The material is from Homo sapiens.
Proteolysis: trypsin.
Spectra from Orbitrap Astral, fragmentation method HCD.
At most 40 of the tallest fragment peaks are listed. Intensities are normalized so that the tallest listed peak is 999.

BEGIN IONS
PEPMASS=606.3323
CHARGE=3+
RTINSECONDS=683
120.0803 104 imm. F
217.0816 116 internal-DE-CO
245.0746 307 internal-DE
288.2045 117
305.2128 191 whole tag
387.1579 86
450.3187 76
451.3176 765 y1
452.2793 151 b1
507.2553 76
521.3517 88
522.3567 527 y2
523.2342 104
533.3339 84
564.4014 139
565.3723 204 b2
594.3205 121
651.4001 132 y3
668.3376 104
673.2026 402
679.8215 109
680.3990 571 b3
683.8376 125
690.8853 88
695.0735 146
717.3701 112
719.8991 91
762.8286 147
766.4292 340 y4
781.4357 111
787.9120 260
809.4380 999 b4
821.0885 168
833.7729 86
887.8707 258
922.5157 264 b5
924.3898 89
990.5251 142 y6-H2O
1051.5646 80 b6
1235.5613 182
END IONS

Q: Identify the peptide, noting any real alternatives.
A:
1) [TMTpro]-FLDELEDEAK[TMTpro], probability 0.99

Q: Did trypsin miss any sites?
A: No missed sites.